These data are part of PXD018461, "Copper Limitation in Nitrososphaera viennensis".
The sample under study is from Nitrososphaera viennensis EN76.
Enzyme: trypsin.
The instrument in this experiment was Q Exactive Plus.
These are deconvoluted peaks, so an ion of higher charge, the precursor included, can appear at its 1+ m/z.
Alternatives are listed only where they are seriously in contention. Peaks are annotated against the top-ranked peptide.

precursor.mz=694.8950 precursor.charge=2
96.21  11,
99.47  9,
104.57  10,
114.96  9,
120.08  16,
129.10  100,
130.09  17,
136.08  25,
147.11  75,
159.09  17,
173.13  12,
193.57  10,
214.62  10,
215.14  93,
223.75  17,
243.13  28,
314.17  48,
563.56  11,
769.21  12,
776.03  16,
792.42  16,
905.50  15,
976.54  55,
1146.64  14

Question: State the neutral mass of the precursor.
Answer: 1387.775 Da, which is the difference m/z − 1.00728 multiplied by 2.

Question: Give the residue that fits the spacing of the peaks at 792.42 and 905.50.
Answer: Gap: 113.08 | Match: leucine or isoleucine (L/I) | Residue mass: 113.08

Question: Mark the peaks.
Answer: 147.11 = y1 | 792.42 = y7 | 905.50 = y8 | 976.54 = y9 | 1146.64 = y11 | 243.13 = b2 | 314.17 = b3 | 129.10 = y1-H2O | 130.09 = y1-NH3 | 215.14 = a2

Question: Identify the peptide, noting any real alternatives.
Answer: EIAVAIKGMSIEK
How sure: secure, 99%

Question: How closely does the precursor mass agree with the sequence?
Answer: +0.7 ppm, based on a calculated m/z of 694.8945.

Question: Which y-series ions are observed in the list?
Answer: y1, y7, y8, y9 and y11.